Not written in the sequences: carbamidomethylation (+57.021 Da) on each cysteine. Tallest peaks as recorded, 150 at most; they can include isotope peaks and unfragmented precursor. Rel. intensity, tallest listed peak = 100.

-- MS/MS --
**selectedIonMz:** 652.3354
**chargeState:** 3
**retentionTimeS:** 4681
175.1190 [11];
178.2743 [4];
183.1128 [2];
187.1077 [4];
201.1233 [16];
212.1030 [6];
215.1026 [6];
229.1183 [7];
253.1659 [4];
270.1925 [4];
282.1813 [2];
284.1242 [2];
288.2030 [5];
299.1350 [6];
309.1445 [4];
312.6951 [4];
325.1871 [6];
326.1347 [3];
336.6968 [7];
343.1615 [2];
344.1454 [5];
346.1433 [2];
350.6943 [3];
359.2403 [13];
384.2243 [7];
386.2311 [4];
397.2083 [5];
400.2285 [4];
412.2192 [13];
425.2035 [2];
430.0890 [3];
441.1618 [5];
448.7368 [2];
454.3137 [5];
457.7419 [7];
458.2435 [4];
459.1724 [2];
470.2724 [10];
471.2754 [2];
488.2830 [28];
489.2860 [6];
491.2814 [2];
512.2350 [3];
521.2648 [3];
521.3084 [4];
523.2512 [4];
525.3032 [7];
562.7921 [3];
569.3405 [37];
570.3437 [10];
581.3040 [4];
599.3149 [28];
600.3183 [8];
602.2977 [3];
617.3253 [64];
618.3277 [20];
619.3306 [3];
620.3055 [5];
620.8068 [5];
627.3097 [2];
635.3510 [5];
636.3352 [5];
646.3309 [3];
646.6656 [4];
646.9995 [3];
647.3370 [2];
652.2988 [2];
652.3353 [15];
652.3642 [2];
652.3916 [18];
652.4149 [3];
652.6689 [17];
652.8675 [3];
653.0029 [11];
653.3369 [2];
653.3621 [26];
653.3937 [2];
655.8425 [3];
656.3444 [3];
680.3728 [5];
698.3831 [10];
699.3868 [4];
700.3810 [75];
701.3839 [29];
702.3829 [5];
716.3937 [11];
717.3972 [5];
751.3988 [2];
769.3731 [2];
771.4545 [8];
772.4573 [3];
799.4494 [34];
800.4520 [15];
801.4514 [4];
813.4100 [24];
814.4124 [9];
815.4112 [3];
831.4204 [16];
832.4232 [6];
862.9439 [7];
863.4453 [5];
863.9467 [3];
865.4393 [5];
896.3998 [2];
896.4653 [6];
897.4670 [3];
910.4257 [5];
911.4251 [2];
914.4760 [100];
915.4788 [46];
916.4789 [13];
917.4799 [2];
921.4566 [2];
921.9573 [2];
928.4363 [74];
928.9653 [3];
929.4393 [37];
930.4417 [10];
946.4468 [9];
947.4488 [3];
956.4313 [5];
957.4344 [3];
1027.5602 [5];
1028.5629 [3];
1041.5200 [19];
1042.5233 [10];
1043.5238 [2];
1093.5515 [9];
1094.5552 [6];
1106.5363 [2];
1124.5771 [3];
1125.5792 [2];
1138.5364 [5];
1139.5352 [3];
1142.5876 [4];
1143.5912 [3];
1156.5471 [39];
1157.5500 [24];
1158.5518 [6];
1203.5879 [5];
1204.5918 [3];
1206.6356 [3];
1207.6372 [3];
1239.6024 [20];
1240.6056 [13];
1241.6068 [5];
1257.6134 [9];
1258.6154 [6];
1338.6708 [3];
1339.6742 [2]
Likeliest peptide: LRLADMVDID[Dehydrated]DVEEALR 0.80; or LRLADMVDIDD[Dehydrated]VEEALR 0.10
Precursor neutral mass: 1953.984 Da
Fragment annotation, taking the likeliest candidate:
  175.1190 y1
  288.2030 y2
  359.2403 y3
  488.2830 y4
  617.3253 y5
  716.3937 y6
  831.4204 y7
  928.4363 y8
  1041.5200 y9
  521.2648 y9²⁺
  1156.5471 y10
  921.4566 y16²⁺
  270.1925 b2
  454.3137 b4
  569.3405 b5
  700.3810 b6
  350.6943 b6²⁺
  799.4494 b7
  400.2285 b7²⁺
  914.4760 b8
  457.7419 b8²⁺
  1027.5602 b9
  1124.5771 b10
  562.7921 b10²⁺
  1239.6024 b11
  620.3055 b11²⁺
  1338.6708 b12
  470.2724 y4-H2O
  599.3149 y5-H2O
  698.3831 y6-H2O
  813.4100 y7-H2O
  910.4257 y8-H2O
  1138.5364 y10-H2O
  253.1659 b2-NH3
  896.4653 b8-H2O
  448.7368 b8-H2O²⁺
  771.4545 a7
  646.3309 parent-H2O³⁺
  646.6656 parent-NH3³⁺
  652.3353 parent³⁺
  187.1077 VD-CO internal
  201.1233 DI-CO internal
  215.1026 VD internal
  229.1183 DI internal
  326.1347 DID[Dehydrated] internal
  344.1454 DVE internal
  346.1433 DMV internal
  425.2035 VDID[Dehydrated] internal
  441.1618 DID[Dehydrated]D internal
  458.2435 b8²⁺ 13C
  471.2754 y4-H2O 13C
  489.2860 y4 13C
  570.3437 b5 13C
  600.3183 y5-H2O 13C
  618.3277 y5 13C
  619.3306 y5 13C2
  620.8068 b11²⁺ 13C
  646.9995 parent-NH3³⁺ 13C
  647.3370 parent-NH3³⁺ 13C2
  699.3868 y6-H2O 13C
  701.3839 b6 13C
  702.3829 b6 13C2
  717.3972 y6 13C
  772.4573 a7 13C
  800.4520 b7 13C
  801.4514 b7 13C2
  814.4124 y7-H2O 13C
  815.4112 y7-H2O 13C2
  832.4232 y7 13C
  897.4670 b8-H2O 13C
  911.4251 y8-H2O 13C
  915.4788 b8 13C
  916.4789 b8 13C2
  917.4799 b8 13C3
  921.9573 y16²⁺ 13C
  929.4393 y8 13C
  930.4417 y8 13C2
  1028.5629 b9 13C
  1042.5233 y9 13C
  1043.5238 y9 13C2
  1125.5792 b10 13C
  1139.5352 y10-H2O 13C
  1157.5500 y10 13C
  1158.5518 y10 13C2
  1240.6056 b11 13C
  1241.6068 b11 13C2
  1339.6742 b12 13C

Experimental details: Origin (species): Saccharomyces cerevisiae. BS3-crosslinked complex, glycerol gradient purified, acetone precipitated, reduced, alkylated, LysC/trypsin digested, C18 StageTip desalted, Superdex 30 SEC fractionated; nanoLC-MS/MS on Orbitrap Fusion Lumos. Enzyme: trypsin. Instrument for these spectra: Orbitrap Fusion Lumos.